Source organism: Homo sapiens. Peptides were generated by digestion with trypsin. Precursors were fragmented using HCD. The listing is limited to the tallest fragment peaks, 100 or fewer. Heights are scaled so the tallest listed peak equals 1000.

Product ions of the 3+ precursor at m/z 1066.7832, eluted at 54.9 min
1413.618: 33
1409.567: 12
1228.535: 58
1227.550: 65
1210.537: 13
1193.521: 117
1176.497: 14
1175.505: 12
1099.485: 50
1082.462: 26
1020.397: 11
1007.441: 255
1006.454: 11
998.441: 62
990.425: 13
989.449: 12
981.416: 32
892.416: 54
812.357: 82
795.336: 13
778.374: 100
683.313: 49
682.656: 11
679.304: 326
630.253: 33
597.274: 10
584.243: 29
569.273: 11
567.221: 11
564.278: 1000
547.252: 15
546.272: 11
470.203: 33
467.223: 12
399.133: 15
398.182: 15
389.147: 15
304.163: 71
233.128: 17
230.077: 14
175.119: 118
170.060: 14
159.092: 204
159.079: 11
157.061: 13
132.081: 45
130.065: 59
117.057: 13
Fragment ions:
  175.119 y1+ +R
  304.163 y2+ +E
  467.223 y3+ +Y
  564.278 y4+ +P
  679.304 y5+ +D
  778.374 y6+ +V
  892.416 y7+ +N
  1007.441 y8+ +N[Deamidated]
  1193.521 y9+ +W
  398.182 b3+ +NPW
  584.243 b5+ +GE
  683.313 b6+ +V
  812.357 b7+ +E
  998.441 b8+ +W
  1099.485 b9+ +T
  1227.550 b11+ +GA
  1413.618 b12+ +W
  546.272 y4-H2O+
  547.252 y4-NH3+
  990.425 y8-NH3+
  1175.505 y9-H2O+
  1176.497 y9-NH3+
  567.221 b5-NH3+
  795.336 b7-NH3+
  981.416 b8-NH3+
  1082.462 b9-NH3+
  230.077 N[Deamidated]N internal
  389.147 WSD internal
  470.203 PWGE internal
  569.273 PWGEV internal
  159.092 immonium W
Leading candidate: NPWGEVEWTGAWSDSSSEWN[Deamidated]NVDPYER
How sure: very likely
Precursor error: +0.1 ppm | Cleavages seen: 17 of 26 | Source protein: Calpain-1 catalytic subunit (CAPN1, P07384)